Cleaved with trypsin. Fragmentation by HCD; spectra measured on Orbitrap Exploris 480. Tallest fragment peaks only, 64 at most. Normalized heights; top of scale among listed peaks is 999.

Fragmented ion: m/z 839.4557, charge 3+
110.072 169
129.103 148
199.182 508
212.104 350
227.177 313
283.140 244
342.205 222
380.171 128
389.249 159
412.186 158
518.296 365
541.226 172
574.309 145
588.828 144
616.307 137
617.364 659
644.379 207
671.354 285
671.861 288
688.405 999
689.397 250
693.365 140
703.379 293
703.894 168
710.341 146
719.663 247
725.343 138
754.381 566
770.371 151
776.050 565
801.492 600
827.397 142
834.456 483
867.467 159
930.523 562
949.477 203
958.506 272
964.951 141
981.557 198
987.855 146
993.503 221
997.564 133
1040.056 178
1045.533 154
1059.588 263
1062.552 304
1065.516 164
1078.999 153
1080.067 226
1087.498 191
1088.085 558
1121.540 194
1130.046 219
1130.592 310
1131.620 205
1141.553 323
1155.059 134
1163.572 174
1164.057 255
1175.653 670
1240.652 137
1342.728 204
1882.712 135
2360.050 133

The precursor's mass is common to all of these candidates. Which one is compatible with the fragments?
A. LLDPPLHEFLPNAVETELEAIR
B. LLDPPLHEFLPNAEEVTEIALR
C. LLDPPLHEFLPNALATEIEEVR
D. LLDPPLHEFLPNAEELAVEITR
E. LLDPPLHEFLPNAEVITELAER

Choice D (LLDPPLHEFLPNAEELAVEITR).

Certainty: very high, 99%
Fragment annotation: 110.072 (Imm-H); 199.182 (a(2)); 212.104 (int. PN); 227.177 (b(2)); 283.140 (int. PNA); 342.205 (b(3)); 389.249 (y(3)); 412.186 (int. PNAE); 518.296 (y(4)); 541.226 (int. PNAEE); 617.364 (y(5)); 671.354 (y(12) 2+); 671.861 (y(12) 2+ isotope); 688.405 (y(6)); 801.492 (y(7)); 930.523 (y(8)); 1059.588 (y(9)); 1062.552 (b(9)); 1088.085 (y(19) 2+); 1130.592 (y(10)); 1175.653 (b(10))